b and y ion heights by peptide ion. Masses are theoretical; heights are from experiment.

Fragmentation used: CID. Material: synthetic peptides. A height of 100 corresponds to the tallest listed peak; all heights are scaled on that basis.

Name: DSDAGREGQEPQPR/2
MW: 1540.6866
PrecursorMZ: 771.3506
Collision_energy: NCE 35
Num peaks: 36
272.172 2 y2
318.093 1 b3
366.151 1 b7^2
389.130 1 b4
394.662 1 b8^2
400.230 1 y3
406.206 1 y7^2
446.152 1 b5
458.691 1 b9^2
497.283 32 y4
523.213 1 b10^2
548.778 1 y9^2
571.739 1 b11^2
577.289 2 y10^2
602.253 2 b6
612.808 100 y11^2
626.326 2 y5
635.768 1 b12^2
670.321 4 y12^2
684.295 3 b13^2
713.837 73 y13^2
731.295 3 b7
754.384 2 y6
788.317 1 b8
811.406 8 y7
916.375 2 b9
940.448 6 y8
1045.418 21 b10
1096.549 1 y9
1142.471 1 b11
1153.571 1 y10
1224.608 1 y11
1270.529 5 b12
1339.635 1 y12
1367.582 1 b13
1426.667 1 y13

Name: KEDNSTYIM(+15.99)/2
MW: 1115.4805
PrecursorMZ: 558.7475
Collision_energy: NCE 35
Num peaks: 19
166.053 21 y1
244.111 1 b4^2
258.145 1 b2
279.137 24 y2
338.151 1 b6^2
373.172 2 b3
419.682 2 b7^2
442.201 13 y3
476.225 8 b8^2
487.215 6 b4
543.248 12 y4
574.247 5 b5
630.280 4 y5
675.294 14 b6
744.323 1 y6
838.358 41 b7
859.350 2 y7
951.442 100 b8
988.393 1 y8

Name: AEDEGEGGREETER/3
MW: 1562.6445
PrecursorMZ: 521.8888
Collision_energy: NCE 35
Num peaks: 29
175.119 2 y1
201.087 9 b2
203.108 1 y3^2
304.162 1 y2
316.114 3 b3
332.151 1 y5^2
405.209 2 y3
410.201 1 y6^2
438.712 3 y7^2
445.157 4 b4
451.186 1 b9^2
467.223 9 y8^2
502.178 4 b5
515.707 28 b10^2
531.744 3 y9^2
534.252 1 y4
560.255 19 y10^2
580.229 2 b11^2
624.776 11 y11^2
631.221 3 b6
663.294 2 y5
682.290 100 y12^2
688.242 2 b7
695.274 1 b13^2
745.263 1 b8
746.811 3 y13^2
901.365 1 b9
1159.450 1 b11
1248.545 1 y11

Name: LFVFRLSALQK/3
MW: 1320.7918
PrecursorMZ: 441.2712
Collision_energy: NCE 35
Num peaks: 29
138.089 1 y2^2
147.113 1 y1
194.631 1 y3^2
261.160 18 b2
273.666 1 y5^2
275.171 1 y2
330.208 1 y6^2
332.202 1 b5^2
360.228 2 b3
388.255 1 y3
388.745 1 b6^2
408.259 1 y7^2
432.261 5 b7^2
459.293 1 y4
467.779 1 b8^2
481.793 12 y8^2
507.297 1 b4
524.321 1 b9^2
531.327 100 y9^2
546.325 1 y5
588.350 1 b10^2
604.861 31 y10^2
659.409 1 y6
663.398 1 b5
776.482 1 b6
863.514 1 b7
934.551 1 b8
1047.635 1 b9
1061.647 1 y9

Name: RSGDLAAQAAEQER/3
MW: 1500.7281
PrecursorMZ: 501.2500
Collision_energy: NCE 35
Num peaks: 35
175.119 4 y1
208.598 1 b4^2
216.614 1 y3^2
244.140 1 b2
265.140 1 b5^2
281.135 1 y4^2
300.659 3 b6^2
304.162 12 y2
316.654 4 y5^2
336.177 30 b7^2
352.172 10 y6^2
400.206 19 b8^2
416.189 17 b4
416.201 17 y7^2
432.220 12 y3
435.725 100 b9^2
451.720 10 y8^2
471.244 36 b10^2
487.239 2 y9^2
529.273 3 b5
535.765 20 b11^2
561.263 30 y4
600.310 39 b6
601.294 6 y11^2
632.300 50 y5
664.315 19 b13^2
671.347 11 b7
673.321 1 y13^2
703.337 26 y6
799.406 7 b8
831.396 6 y7
870.443 3 b9
902.433 1 y8
941.480 1 b10
1070.522 1 b11

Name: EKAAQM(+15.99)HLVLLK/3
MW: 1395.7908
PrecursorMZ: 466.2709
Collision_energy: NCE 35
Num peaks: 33
130.602 1 y2^2
147.113 8 y1
165.095 1 b3^2
187.144 1 y3^2
258.145 1 b2
260.197 4 y2
293.220 4 y5^2
329.182 4 b3
338.160 1 b6^2
361.750 3 y6^2
373.281 5 y3
400.219 1 b4
406.690 3 b7^2
435.267 11 y7^2
463.232 1 b8^2
472.349 15 y4
499.297 7 y8^2
512.766 14 b9^2
528.278 3 b5
534.815 38 y9^2
569.308 9 b10^2
570.334 100 y10^2
585.433 16 y5
625.850 28 b11^2
634.381 2 y11^2
675.313 1 b6
722.492 7 y6
812.372 1 b7
869.528 1 y7
925.456 1 b8
997.586 1 y8
1024.524 1 b9
1068.623 1 y9

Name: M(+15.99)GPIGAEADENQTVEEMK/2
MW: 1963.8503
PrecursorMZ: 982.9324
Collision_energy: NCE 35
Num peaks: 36
278.153 3 y2
302.117 1 b3
407.196 8 y3
415.201 7 b4
472.222 5 b5
536.238 50 y4
543.260 12 b6
554.253 1 y9^2
635.307 17 y5
672.302 13 b7
711.806 1 y12^2
736.355 35 y6
743.339 13 b8
775.836 1 y14^2
832.378 1 y15^2
858.366 25 b9
864.413 11 y7
880.904 74 y16^2
909.415 6 y17^2
987.409 2 b10
1101.452 6 b11
1107.499 41 y9
1222.526 64 y10
1229.510 16 b12
1293.563 96 y11
1330.558 10 b13
1422.605 70 y12
1429.626 29 b14
1493.642 39 y13
1550.664 100 y14
1558.669 15 b15
1663.748 4 y15
1687.712 11 b16
1760.801 2 y16
1817.822 1 y17
1818.752 7 b17

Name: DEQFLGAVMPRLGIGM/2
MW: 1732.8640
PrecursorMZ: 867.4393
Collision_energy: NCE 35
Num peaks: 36
245.077 1 b2
320.164 1 y3
373.135 3 b3
377.185 1 y4
487.270 1 y9^2
490.269 1 y5
520.204 6 b4
551.299 1 y11^2
622.808 1 b11^2
633.288 10 b5
646.370 5 y6
679.350 1 b12^2
681.375 1 y13^2
690.309 3 b6
707.861 3 b13^2
743.423 100 y7
745.405 13 y14^2
761.346 16 b7
764.403 15 b14^2
792.914 6 b15^2
809.926 1 y15^2
860.415 1 b8
874.464 49 y8
973.532 29 y9
991.455 47 b9
1044.569 7 y10
1088.508 1 b10
1101.591 31 y11
1214.675 6 y12
1244.609 2 b11
1357.693 2 b12
1361.743 2 y13
1414.715 1 b13
1489.802 1 y14
1527.799 1 b14
1584.820 1 b15

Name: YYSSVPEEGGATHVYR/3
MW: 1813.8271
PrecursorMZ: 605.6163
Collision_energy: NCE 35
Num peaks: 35
175.119 1 y1
287.658 1 y4^2
327.134 14 b2
338.182 2 y2
373.701 1 y6^2
402.212 1 y7^2
414.166 3 b3
430.722 2 y8^2
437.251 2 y3
495.244 3 y9^2
501.198 1 b4
559.765 1 y10^2
574.310 3 y4
600.266 1 b5
608.291 8 y11^2
657.826 22 y12^2
675.357 2 y5
697.319 1 b6
701.341 13 y13^2
739.333 1 b14^2
744.857 100 y14^2
803.416 1 y7
820.865 1 b15^2
826.362 6 b7
826.389 6 y15^2
860.437 4 y8
955.404 1 b8
989.480 4 y9
1012.426 1 b9
1069.447 1 b10
1118.522 1 y10
1140.484 1 b11
1215.575 1 y11
1241.532 1 b12
1314.644 1 y12

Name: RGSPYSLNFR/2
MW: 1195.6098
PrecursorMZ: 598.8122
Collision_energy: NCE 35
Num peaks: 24
175.119 13 y1
214.130 5 b2
281.143 1 b5^2
301.162 16 b3
322.187 11 y2
324.659 3 b6^2
381.201 2 b7^2
398.215 3 b4
400.208 1 y6^2
436.230 9 y3
438.222 2 b8^2
448.735 11 y7^2
492.251 2 y8^2
549.314 11 y4
561.278 42 b5
636.346 23 y5
648.310 44 b6
761.394 65 b7
799.410 13 y6
875.437 100 b8
896.462 67 y7
983.495 34 y8
1022.505 53 b9
1040.516 96 y9

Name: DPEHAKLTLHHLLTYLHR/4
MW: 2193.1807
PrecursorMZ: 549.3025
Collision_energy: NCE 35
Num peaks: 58
156.593 1 y2^2
175.119 25 y1
213.087 13 b2
213.135 13 y3^2
226.778 12 b6^3
230.462 2 y5^3
240.098 3 b4^2
264.473 2 b7^3
268.157 2 y6^3
294.666 13 y4^2
298.156 4 b8^3
312.178 23 y2
339.664 9 b6^2
342.130 10 b3
345.190 19 y5^2
351.538 4 y8^3
381.537 8 b10^3
396.206 17 b7^2
397.224 21 y9^3
401.732 19 y6^2
425.262 43 y3
427.223 32 b11^3
458.274 27 y7^2
468.602 29 y11^3
479.188 19 b4
502.612 100 b13^3
506.296 55 y12^3
526.804 68 y8^2
571.801 33 b10^2
588.325 52 y4
590.649 25 b15^3
595.333 30 y9^2
618.360 61 y15^3
628.344 16 b16^3
640.331 29 b11^2
651.875 32 y10^2
661.374 45 y16^3
678.321 18 b6
689.373 87 y5
693.725 43 y17^3
696.873 42 b12^2
702.399 73 y11^2
753.415 26 b13^2
758.941 26 y12^2
791.405 3 b7
802.457 42 y6
803.939 32 b14^2
822.988 2 y13^2
858.507 6 y14^2
885.470 18 b15^2
892.452 5 b8
915.541 6 y7
942.012 9 b16^2
991.558 2 y16^2
1005.536 1 b9
1010.542 1 b17^2
1052.600 2 y8
1142.595 1 b10

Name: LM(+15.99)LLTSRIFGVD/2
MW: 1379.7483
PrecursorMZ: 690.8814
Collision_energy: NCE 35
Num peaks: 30
233.113 4 y2
261.127 9 b2
290.135 5 y3
353.698 1 y6^2
374.211 15 b3
397.214 1 y7^2
416.241 1 b7^2
437.203 15 y4
472.784 2 b8^2
487.295 12 b4
504.280 2 y9^2
546.318 8 b9^2
550.287 13 y5
560.822 8 y10^2
574.828 20 b10^2
588.343 9 b5
624.363 100 b11^2
634.339 17 y11^2
675.375 11 b6
706.388 10 y6
793.420 19 y7
831.476 10 b7
894.468 32 y8
944.560 38 b8
1007.552 16 y9
1091.628 31 b9
1120.636 25 y10
1148.650 9 b10
1247.718 1 b11
1267.672 1 y11

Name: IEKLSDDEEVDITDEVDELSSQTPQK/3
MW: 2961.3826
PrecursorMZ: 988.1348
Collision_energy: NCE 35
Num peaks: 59
301.169 1 y5^2
343.690 1 b6^2
371.229 3 b3
372.224 51 y3
388.201 4 y7^2
401.203 3 b7^2
473.272 49 y4
484.313 4 b4
509.264 4 y9^2
530.246 6 b9^2
571.345 7 b5
579.780 1 b10^2
601.330 15 y5
616.312 58 y11^2
637.293 5 b11^2
680.833 6 y12^2
686.372 6 b6
688.362 54 y6
738.347 2 y13^2
744.359 3 b13^2
775.394 53 y7
801.399 9 b7
801.873 11 b14^2
845.413 16 y15^2
866.394 13 b15^2
888.479 39 y8
915.928 42 b16^2
930.441 17 b8
952.460 26 y17^2
973.442 31 b17^2
1017.521 20 y9
1037.963 27 b18^2
1059.484 12 b9
1081.503 14 y19^2
1094.505 39 b19^2
1132.548 37 y10
1138.021 22 b20^2
1139.016 23 y20^2
1158.552 23 b10
1181.537 17 b21^2
1196.530 4 y21^2
1231.616 18 y11
1240.046 13 y22^2
1245.566 100 b22^2
1273.579 18 b11
1296.090 44 b23^2
1296.588 71 y23^2
1344.617 10 b24^2
1360.635 11 y24^2
1360.659 11 y12
1386.663 13 b12
1408.646 18 b25^2
1425.156 5 y25^2
1475.686 4 y13
1487.711 6 b13
1576.734 4 y14
1602.738 2 b14
1731.781 3 b15
1804.845 1 y16

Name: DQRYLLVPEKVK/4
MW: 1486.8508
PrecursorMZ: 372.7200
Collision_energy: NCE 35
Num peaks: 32
125.430 1 y3^3
147.113 36 y1
200.601 9 b3^2
233.818 3 y6^3
244.093 24 b2
246.181 5 y2
252.163 3 y4^2
271.513 11 y7^3
282.132 11 b4^2
300.689 100 y5^2
309.208 18 y8^3
338.674 47 b5^2
350.224 56 y6^2
395.216 6 b6^2
400.194 13 b3
406.766 50 y7^2
415.596 42 y10^3
444.751 32 b7^2
447.922 3 b11^3
458.282 15 y11^3
463.308 25 y8^2
493.277 9 b8^2
503.319 23 y4
544.839 9 y9^2
563.257 14 b4
600.372 77 y5
671.380 1 b11^2
676.341 3 b5
699.440 4 y6
789.425 1 b6
812.524 1 y7
888.494 1 b7